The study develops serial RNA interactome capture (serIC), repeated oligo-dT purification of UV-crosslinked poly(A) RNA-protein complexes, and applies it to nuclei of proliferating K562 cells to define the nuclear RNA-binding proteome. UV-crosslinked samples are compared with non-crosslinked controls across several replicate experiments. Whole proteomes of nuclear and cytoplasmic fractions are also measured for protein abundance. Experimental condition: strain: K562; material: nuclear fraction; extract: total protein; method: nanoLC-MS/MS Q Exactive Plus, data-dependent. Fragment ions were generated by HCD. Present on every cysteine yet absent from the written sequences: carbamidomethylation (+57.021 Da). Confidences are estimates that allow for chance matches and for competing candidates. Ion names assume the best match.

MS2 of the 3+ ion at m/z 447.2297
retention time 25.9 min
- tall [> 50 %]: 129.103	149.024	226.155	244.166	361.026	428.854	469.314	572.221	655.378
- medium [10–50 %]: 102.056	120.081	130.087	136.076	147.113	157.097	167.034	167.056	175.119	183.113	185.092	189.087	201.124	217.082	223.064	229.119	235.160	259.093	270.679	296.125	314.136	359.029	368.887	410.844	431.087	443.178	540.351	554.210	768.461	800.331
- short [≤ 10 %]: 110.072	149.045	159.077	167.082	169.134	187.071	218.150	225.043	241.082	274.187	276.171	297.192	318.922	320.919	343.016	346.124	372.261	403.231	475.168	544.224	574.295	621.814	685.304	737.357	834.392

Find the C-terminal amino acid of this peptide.
It is lysine (K).

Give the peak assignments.
102.056 = E immonium, 129.103 = y1-H2O, 130.087 = y1-NH3, 147.113 = y1, 157.097 = a2, 167.082 = b2-H2O, 185.092 = b2, 226.155 = y2-H2O, 235.160 = y4²⁺, 244.166 = y2, 270.679 = y5²⁺, 296.125 = b3-H2O, 297.192 = int(APK), 314.136 = b3, 346.124 = int(SEE), 372.261 = y3, 443.178 = b4, 469.314 = y4, 475.168 = int(SEEE), 540.351 = y5, 544.224 = a5, 554.210 = b5-H2O, 572.221 = b5, 621.814 = y11²⁺, 655.378 = y6, 685.304 = b6, 768.461 = y7, 800.331 = b7

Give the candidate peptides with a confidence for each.
PSEEEIDAPKPK (very high)

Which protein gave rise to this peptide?
Nucleolar RNA helicase 2 (DDX21, Q9NR30), residues 120 to 131.

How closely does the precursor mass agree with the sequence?
Theory gives m/z 447.2295; the error is then +0.4 ppm.

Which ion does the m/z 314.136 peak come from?
The peak at m/z 314.136 is b3: the first 3 residues (PSE), charge 1+.